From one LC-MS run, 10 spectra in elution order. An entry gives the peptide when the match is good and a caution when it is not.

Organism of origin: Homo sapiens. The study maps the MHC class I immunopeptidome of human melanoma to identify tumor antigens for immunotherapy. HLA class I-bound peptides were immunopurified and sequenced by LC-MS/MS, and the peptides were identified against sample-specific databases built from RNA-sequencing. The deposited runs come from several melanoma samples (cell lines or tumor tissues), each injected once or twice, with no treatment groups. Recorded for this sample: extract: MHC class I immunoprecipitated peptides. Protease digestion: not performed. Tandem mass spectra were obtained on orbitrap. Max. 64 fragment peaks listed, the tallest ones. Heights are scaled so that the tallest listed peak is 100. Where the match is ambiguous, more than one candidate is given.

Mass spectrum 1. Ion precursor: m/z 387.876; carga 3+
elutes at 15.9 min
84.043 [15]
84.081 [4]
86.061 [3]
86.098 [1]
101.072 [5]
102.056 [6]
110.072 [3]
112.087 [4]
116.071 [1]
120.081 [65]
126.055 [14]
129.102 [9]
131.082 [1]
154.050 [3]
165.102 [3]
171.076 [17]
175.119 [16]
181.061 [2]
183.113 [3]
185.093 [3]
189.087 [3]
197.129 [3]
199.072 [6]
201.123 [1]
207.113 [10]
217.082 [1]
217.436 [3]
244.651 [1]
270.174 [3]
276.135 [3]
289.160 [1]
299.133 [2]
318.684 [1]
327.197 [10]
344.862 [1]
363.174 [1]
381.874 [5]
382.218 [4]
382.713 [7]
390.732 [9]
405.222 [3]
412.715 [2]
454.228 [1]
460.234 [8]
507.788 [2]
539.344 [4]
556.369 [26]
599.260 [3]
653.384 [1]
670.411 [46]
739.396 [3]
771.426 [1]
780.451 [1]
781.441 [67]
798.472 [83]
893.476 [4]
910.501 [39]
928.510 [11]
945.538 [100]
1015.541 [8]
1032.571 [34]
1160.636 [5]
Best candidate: ESFQNPKRR
Chance of being right: 95%
Matched peaks:
84.043 [15] <imm(E-H2O)>
84.081 [4] <imm(K-NH3)>
86.061 [3] <?>
86.098 [1] <?>
101.072 [5] <imm(Q)>
102.056 [6] <a1+>
110.072 [3] <?>
112.087 [4] <imm(R-NH3)>
116.071 [1] <?>
120.081 [65] <imm(F)>
126.055 [14] <?>
129.102 [9] <?>
131.082 [1] <?>
154.050 [3] <?>
165.102 [3] <?>
171.076 [17] <?>
175.119 [16] <y1+>
181.061 [2] <?>
183.113 [3] <?>
185.093 [3] <?>
189.087 [3] <a2+>
197.129 [3] <?>
199.072 [6] <b2-H2O+>
201.123 [1] <?>
207.113 [10] <?>
217.082 [1] <b2+>
217.436 [3] <?>
244.651 [1] <?>
270.174 [3] <y4-NH3++>
276.135 [3] <internal FQ>
289.160 [1] <?>
299.133 [2] <?>
318.684 [1] <?>
327.197 [10] <y5-NH3++>
344.862 [1] <y8+++>
363.174 [1] <?>
381.874 [5] <parent-H2O+++>
382.218 [4] <?>
382.713 [7] <?>
390.732 [9] <?>
405.222 [3] <?>
412.715 [2] <?>
454.228 [1] <?>
460.234 [8] <?>
507.788 [2] <y8-H2O++>
539.344 [4] <y4-NH3+>
556.369 [26] <y4+>
599.260 [3] <?>
653.384 [1] <y5-NH3+>
670.411 [46] <y5+>
739.396 [3] <?>
771.426 [1] <?>
780.451 [1] <?>
781.441 [67] <y6-NH3+>
798.472 [83] <y6+>
893.476 [4] <?>
910.501 [39] <?>
928.510 [11] <y7-NH3+>
945.538 [100] <y7+>
1015.541 [8] <y8-NH3+>
1032.571 [34] <y8+>
1160.636 [5] <?>

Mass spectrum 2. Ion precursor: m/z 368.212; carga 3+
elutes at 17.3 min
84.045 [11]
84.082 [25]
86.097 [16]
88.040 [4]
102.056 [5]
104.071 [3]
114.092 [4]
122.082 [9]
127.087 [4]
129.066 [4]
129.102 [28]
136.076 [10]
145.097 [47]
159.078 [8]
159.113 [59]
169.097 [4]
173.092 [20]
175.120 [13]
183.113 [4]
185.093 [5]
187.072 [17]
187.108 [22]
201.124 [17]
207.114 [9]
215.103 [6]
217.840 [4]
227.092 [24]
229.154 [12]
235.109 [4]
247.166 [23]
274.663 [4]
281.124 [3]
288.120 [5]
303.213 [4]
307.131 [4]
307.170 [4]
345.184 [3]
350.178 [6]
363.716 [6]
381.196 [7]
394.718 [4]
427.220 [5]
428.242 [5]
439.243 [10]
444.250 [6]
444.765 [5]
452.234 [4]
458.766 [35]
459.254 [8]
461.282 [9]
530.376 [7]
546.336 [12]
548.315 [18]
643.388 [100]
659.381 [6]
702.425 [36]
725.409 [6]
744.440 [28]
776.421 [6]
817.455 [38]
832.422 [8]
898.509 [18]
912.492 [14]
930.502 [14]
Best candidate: SVVDGDKRVK
Chance of being right: 70%
Matched peaks:
84.045 [11] <?>
84.082 [25] <imm(K-NH3)>
86.097 [16] <?>
88.040 [4] <imm(D)>
102.056 [5] <?>
104.071 [3] <?>
114.092 [4] <?>
122.082 [9] <?>
127.087 [4] <?>
129.066 [4] <?>
129.102 [28] <y1-H2O+>
136.076 [10] <?>
145.097 [47] <?>
159.078 [8] <?>
159.113 [59] <a2+>
169.097 [4] <b2-H2O+>
173.092 [20] <?>
175.120 [13] <?>
183.113 [4] <?>
185.093 [5] <?>
187.072 [17] <?>
187.108 [22] <b2+>
201.124 [17] <?>
207.114 [9] <?>
215.103 [6] <?>
217.840 [4] <?>
227.092 [24] <?>
229.154 [12] <y2-NH3+>
235.109 [4] <?>
247.166 [23] <?>
274.663 [4] <?>
281.124 [3] <?>
288.120 [5] <?>
303.213 [4] <?>
307.131 [4] <?>
307.170 [4] <?>
345.184 [3] <?>
350.178 [6] <?>
363.716 [6] <?>
381.196 [7] <?>
394.718 [4] <?>
427.220 [5] <?>
428.242 [5] <?>
439.243 [10] <?>
444.250 [6] <?>
444.765 [5] <?>
452.234 [4] <?>
458.766 [35] <y8++>
459.254 [8] <?>
461.282 [9] <?>
530.376 [7] <y4+>
546.336 [12] <?>
548.315 [18] <?>
643.388 [100] <?>
659.381 [6] <?>
702.425 [36] <y6+>
725.409 [6] <?>
744.440 [28] <?>
776.421 [6] <?>
817.455 [38] <y7+>
832.422 [8] <?>
898.509 [18] <y8-H2O+>
912.492 [14] <?>
930.502 [14] <?>

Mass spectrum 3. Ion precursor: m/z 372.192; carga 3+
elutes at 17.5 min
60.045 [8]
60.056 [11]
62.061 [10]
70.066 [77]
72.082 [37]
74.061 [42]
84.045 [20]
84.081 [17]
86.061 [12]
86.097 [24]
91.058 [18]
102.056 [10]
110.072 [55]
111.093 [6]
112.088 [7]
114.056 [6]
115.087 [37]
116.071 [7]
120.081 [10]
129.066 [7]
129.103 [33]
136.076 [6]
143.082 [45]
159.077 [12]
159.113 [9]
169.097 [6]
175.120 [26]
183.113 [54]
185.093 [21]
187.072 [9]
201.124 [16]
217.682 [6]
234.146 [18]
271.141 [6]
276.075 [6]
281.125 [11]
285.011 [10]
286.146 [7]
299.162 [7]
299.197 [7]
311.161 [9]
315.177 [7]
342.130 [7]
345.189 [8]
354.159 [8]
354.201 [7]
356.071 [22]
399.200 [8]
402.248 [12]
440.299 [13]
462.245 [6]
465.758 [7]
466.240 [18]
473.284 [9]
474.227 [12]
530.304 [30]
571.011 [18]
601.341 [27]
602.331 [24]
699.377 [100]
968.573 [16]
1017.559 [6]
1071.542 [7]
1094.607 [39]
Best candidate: no confident match

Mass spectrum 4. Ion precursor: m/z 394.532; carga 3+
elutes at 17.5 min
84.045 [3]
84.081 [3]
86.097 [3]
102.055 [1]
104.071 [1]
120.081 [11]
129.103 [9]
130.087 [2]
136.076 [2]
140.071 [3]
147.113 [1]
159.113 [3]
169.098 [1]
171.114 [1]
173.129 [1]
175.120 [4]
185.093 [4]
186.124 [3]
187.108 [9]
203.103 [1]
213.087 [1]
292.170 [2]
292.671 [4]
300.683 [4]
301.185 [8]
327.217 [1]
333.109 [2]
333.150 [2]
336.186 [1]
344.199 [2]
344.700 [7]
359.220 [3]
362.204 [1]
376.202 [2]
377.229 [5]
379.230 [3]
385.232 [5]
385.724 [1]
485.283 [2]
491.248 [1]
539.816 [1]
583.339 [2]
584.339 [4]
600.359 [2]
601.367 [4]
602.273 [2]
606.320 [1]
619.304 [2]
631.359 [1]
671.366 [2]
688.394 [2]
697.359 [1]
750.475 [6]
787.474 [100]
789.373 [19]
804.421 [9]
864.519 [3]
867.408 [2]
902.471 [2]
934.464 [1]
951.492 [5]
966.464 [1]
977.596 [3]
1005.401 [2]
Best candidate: ETFGKQETNK
Chance of being right: 90%
Matched peaks:
84.045 [3] <imm(E-H2O)>
84.081 [3] <imm(K-NH3)>
86.097 [3] <?>
102.055 [1] <a1+>
104.071 [1] <?>
120.081 [11] <imm(F)>
129.103 [9] <y1-H2O+>
130.087 [2] <y1-NH3+>
136.076 [2] <?>
140.071 [3] <?>
147.113 [1] <y1+>
159.113 [3] <?>
169.098 [1] <?>
171.114 [1] <?>
173.129 [1] <?>
175.120 [4] <?>
185.093 [4] <?>
186.124 [3] <?>
187.108 [9] <?>
203.103 [1] <a2+>
213.087 [1] <b2-H2O+>
292.170 [2] <?>
292.671 [4] <?>
300.683 [4] <?>
301.185 [8] <?>
327.217 [1] <?>
333.109 [2] <?>
333.150 [2] <?>
336.186 [1] <?>
344.199 [2] <?>
344.700 [7] <?>
359.220 [3] <?>
362.204 [1] <y3+>
376.202 [2] <?>
377.229 [5] <?>
379.230 [3] <?>
385.232 [5] <?>
385.724 [1] <?>
485.283 [2] <?>
491.248 [1] <y4+>
539.816 [1] <?>
583.339 [2] <?>
584.339 [4] <?>
600.359 [2] <?>
601.367 [4] <?>
602.273 [2] <y5-NH3+>
606.320 [1] <?>
619.304 [2] <y5+>
631.359 [1] <?>
671.366 [2] <?>
688.394 [2] <?>
697.359 [1] <?>
750.475 [6] <?>
787.474 [100] <?>
789.373 [19] <?>
804.421 [9] <y7+>
864.519 [3] <?>
867.408 [2] <?>
902.471 [2] <?>
934.464 [1] <y8-NH3+>
951.492 [5] <y8+>
966.464 [1] <?>
977.596 [3] <?>
1005.401 [2] <?>

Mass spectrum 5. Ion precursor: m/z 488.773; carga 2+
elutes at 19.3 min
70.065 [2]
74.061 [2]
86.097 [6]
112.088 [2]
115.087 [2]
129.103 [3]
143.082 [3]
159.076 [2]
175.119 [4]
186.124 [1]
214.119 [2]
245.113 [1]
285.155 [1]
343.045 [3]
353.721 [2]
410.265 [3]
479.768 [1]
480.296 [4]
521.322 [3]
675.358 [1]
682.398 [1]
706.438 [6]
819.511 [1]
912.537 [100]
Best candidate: AAAALTRM(ox)R
Chance of being right: 70%
Matched peaks:
70.065 [2] <?>
74.061 [2] <imm(T)>
86.097 [6] <imm(L/I)>
112.088 [2] <imm(R-NH3)>
115.087 [2] <a2+>
129.103 [3] <?>
143.082 [3] <b2+>
159.076 [2] <?>
175.119 [4] <y1+>
186.124 [1] <a3+>
214.119 [2] <b3+>
245.113 [1] <?>
285.155 [1] <b4+>
343.045 [3] <?>
353.721 [2] <?>
410.265 [3] <?>
479.768 [1] <parent-H2O++>
480.296 [4] <?>
521.322 [3] <?>
675.358 [1] <y5-NH3+>
682.398 [1] <?>
706.438 [6] <?>
819.511 [1] <?>
912.537 [100] <?>

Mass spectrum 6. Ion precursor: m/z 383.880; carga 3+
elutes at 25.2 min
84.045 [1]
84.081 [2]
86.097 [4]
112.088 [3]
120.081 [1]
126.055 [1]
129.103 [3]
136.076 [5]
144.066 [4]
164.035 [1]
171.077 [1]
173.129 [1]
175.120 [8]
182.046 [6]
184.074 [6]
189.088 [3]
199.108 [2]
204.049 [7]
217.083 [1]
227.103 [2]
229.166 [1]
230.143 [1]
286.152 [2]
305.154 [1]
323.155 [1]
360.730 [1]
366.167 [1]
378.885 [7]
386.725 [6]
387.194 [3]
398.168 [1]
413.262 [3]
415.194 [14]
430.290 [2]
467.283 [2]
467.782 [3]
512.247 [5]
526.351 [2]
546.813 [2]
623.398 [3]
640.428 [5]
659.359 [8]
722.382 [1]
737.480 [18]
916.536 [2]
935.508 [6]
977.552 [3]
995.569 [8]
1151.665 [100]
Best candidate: not identified

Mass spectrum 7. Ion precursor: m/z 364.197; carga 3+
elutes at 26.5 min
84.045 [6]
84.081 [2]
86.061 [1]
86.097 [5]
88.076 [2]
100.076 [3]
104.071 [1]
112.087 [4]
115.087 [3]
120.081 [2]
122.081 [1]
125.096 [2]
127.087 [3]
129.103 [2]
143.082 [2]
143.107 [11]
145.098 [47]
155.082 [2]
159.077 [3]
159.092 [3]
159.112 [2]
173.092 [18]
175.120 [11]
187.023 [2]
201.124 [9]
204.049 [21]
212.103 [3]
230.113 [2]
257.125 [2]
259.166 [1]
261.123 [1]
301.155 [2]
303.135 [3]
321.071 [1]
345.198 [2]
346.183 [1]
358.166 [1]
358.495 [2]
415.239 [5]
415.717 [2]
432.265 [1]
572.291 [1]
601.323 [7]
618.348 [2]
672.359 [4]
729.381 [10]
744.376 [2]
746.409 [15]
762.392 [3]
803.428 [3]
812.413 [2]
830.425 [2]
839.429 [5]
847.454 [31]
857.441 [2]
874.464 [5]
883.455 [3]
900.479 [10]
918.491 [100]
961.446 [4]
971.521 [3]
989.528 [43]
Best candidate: TAATGSNIVEK
Chance of being right: 75%
Matched peaks:
84.045 [6] <imm(E-H2O)>
84.081 [2] <imm(K-NH3)>
86.061 [1] <?>
86.097 [5] <imm(L/I)>
88.076 [2] <?>
100.076 [3] <?>
104.071 [1] <?>
112.087 [4] <?>
115.087 [3] <internal AA-CO>
120.081 [2] <?>
122.081 [1] <?>
125.096 [2] <?>
127.087 [3] <?>
129.103 [2] <y1-H2O+>
143.082 [2] <internal AA>
143.107 [11] <?>
145.098 [47] <a2+>
155.082 [2] <b2-H2O+>
159.077 [3] <internal TG>
159.092 [3] <?>
159.112 [2] <?>
173.092 [18] <b2+>
175.120 [11] <?>
187.023 [2] <?>
201.124 [9] <?>
204.049 [21] <?>
212.103 [3] <internal ATG-H2O>
230.113 [2] <internal ATG>
257.125 [2] <?>
259.166 [1] <?>
261.123 [1] <?>
301.155 [2] <?>
303.135 [3] <?>
321.071 [1] <?>
345.198 [2] <y6++>
346.183 [1] <?>
358.166 [1] <?>
358.495 [2] <?>
415.239 [5] <?>
415.717 [2] <y8-NH3++>
432.265 [1] <?>
572.291 [1] <?>
601.323 [7] <?>
618.348 [2] <?>
672.359 [4] <y6-NH3+>
729.381 [10] <y7-NH3+>
744.376 [2] <?>
746.409 [15] <y7+>
762.392 [3] <?>
803.428 [3] <?>
812.413 [2] <?>
830.425 [2] <y8-NH3+>
839.429 [5] <?>
847.454 [31] <y8+>
857.441 [2] <?>
874.464 [5] <?>
883.455 [3] <?>
900.479 [10] <y9-H2O+>
918.491 [100] <y9+>
961.446 [4] <?>
971.521 [3] <y10-H2O+>
989.528 [43] <y10+>

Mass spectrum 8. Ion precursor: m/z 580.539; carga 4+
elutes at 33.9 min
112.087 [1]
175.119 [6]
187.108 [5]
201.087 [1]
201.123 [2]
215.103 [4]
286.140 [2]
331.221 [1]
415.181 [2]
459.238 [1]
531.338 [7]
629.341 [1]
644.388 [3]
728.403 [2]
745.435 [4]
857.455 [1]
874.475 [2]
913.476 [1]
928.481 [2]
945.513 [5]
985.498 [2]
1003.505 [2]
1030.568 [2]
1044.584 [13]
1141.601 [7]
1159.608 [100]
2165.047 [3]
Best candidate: unassigned
Part of the spectrum fits: DVAEVDTVRR, charge 2, m/z 580.31; its peaks: y1+ 175.119, b2+ 215.103, b3+ 286.140, y2+ 331.221, b4+ 415.181, y4+ 531.338, y6+ 745.435, y7+ 874.475, y8+ 945.513, b9+ 985.498, y9+ 1044.584

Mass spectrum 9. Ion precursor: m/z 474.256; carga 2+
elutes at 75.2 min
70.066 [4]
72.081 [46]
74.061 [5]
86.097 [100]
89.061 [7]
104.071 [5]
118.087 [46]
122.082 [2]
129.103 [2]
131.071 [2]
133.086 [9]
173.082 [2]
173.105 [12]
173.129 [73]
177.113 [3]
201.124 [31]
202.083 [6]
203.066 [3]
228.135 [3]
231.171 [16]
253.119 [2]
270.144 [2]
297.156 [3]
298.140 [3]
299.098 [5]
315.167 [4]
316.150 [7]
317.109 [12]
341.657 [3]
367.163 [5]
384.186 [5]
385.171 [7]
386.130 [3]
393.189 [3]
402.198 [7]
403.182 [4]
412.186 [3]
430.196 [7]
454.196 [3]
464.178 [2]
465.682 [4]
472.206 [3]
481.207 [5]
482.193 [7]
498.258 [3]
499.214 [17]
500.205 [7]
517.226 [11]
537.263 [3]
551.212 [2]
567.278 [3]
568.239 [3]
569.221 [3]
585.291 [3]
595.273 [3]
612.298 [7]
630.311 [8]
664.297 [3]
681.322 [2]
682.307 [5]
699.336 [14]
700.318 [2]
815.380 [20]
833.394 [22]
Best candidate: SIDSNISLV
Chance of being right: 95%
Matched peaks:
70.066 [4] <?>
72.081 [46] <imm(V)>
74.061 [5] <?>
86.097 [100] <imm(L/I)>
89.061 [7] <?>
104.071 [5] <?>
118.087 [46] <y1+>
122.082 [2] <?>
129.103 [2] <?>
131.071 [2] <?>
133.086 [9] <?>
173.082 [2] <?>
173.105 [12] <?>
173.129 [73] <a2+>
177.113 [3] <?>
201.124 [31] <b2+>
202.083 [6] <internal SN>
203.066 [3] <internal DS>
228.135 [3] <internal NI>
231.171 [16] <y2+>
253.119 [2] <?>
270.144 [2] <?>
297.156 [3] <internal SNI-H2O>
298.140 [3] <b3-H2O+>
299.098 [5] <internal DSN-H2O>
315.167 [4] <internal SNI>
316.150 [7] <b3+>
317.109 [12] <internal DSN>
341.657 [3] <?>
367.163 [5] <?>
384.186 [5] <?>
385.171 [7] <b4-H2O+>
386.130 [3] <?>
393.189 [3] <?>
402.198 [7] <internal SNIS>
403.182 [4] <b4+>
412.186 [3] <?>
430.196 [7] <internal IDSN>
454.196 [3] <?>
464.178 [2] <?>
465.682 [4] <?>
472.206 [3] <?>
481.207 [5] <?>
482.193 [7] <?>
498.258 [3] <?>
499.214 [17] <b5-H2O+>
500.205 [7] <b5-NH3+>
517.226 [11] <b5+>
537.263 [3] <?>
551.212 [2] <?>
567.278 [3] <?>
568.239 [3] <?>
569.221 [3] <?>
585.291 [3] <?>
595.273 [3] <?>
612.298 [7] <b6-H2O+>
630.311 [8] <b6+>
664.297 [3] <?>
681.322 [2] <?>
682.307 [5] <?>
699.336 [14] <b7-H2O+>
700.318 [2] <b7-NH3+>
815.380 [20] <?>
833.394 [22] <?>

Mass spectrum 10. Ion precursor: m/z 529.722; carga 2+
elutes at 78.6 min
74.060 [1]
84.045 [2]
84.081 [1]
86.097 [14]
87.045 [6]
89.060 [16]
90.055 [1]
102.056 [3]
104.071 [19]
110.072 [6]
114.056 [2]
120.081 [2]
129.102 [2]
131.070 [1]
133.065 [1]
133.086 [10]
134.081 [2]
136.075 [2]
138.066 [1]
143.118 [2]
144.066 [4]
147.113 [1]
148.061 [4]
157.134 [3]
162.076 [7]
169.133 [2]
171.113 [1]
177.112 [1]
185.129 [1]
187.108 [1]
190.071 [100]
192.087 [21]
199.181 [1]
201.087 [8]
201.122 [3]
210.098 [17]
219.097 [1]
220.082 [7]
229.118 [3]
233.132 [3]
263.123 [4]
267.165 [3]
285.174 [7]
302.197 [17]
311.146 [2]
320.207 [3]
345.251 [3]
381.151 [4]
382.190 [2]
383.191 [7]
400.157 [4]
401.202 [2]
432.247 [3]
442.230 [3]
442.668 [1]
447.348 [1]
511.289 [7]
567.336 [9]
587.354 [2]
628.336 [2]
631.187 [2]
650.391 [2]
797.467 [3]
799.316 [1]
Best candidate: unknown